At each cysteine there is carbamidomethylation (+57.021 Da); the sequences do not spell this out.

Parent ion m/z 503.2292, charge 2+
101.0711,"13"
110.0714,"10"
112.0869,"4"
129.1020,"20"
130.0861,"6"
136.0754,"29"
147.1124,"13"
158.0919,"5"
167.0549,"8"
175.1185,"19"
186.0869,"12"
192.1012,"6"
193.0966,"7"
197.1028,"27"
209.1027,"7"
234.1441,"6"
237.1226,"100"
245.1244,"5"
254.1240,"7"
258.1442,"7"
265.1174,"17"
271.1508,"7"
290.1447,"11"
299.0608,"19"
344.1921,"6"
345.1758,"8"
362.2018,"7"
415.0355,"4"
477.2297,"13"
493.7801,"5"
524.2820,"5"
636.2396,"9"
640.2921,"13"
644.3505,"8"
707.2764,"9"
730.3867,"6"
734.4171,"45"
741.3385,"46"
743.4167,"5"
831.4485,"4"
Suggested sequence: TYTYDQSK (confidence 0.99)
Monoisotopic mass: 1004.4451 Da
Mass error: -1.2 ppm
Share of listed intensity explained: 53%
Cleavages seen: 6 of 7
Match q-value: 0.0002
Assigned peaks: 101.0711 is imm. Q; 129.1020 is y1-H2O; 130.0861 is y1-NH3; 136.0754 is imm. Y; 147.1124 is y1; 234.1441 is y2; 237.1226 is a2; 265.1174 is b2; 344.1921 is y3-H2O; 345.1758 is y3-NH3; 362.2018 is y3; 477.2297 is y4; 640.2921 is y5; 741.3385 is y6

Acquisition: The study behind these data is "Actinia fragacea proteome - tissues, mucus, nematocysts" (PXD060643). The sample was obtained from Actinia fragacea. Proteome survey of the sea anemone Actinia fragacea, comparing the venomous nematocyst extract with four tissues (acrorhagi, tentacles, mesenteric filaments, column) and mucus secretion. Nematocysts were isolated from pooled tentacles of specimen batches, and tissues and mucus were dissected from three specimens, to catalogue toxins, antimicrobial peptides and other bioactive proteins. Conditions of this sample: extract: SDT buffer protein extract, trypsin digest. Proteins were proteolysed with trypsin. The data come from Q Exactive HF.